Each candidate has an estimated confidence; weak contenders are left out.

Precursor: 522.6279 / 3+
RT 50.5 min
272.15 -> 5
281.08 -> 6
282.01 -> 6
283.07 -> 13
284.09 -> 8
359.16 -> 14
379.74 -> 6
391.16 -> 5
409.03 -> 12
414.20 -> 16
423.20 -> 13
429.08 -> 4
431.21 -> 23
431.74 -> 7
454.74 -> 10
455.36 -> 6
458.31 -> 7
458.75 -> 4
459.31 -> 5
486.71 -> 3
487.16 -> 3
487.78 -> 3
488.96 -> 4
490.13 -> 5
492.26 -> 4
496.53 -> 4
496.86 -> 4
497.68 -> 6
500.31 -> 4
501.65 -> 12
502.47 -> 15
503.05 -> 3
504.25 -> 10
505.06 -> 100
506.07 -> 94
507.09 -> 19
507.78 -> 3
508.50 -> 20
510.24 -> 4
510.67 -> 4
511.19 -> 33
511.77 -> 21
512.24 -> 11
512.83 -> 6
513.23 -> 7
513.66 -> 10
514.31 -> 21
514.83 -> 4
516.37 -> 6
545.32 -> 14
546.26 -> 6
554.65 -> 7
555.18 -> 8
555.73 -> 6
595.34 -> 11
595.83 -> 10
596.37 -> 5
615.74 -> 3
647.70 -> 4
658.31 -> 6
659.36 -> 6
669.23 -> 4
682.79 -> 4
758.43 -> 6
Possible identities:
1) HSLESLQLISVSPR, 90%
Mods: none
Calculated monoisotopic mass: 1564.8573 Da
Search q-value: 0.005
Observed mass: 1564.862 Da
Order not fixed by the main ion series: H1-L8, P13-R14
Fragment ions: b9²⁺ 511.19, b9-H2O²⁺ 502.47, y3 359.16, y5 545.32, b11-H2O²⁺ 595.34, b8²⁺ 454.74, y4 458.31, y5 isotope 546.26, y6 658.31, y2 272.15

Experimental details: Origin (species): Arabidopsis thaliana. Recorded for this sample: strain: Col-0; material: seedlings; time: 12 days growth; extract: Strep-Tactin affinity purification of TST-AGO1 complexes. Enzyme: trypsin. The instrument in this experiment was Orbitrap Fusion; ions were fragmented by CID. Low-resolution MS/MS; allow 0.5 m/z on fragment masses.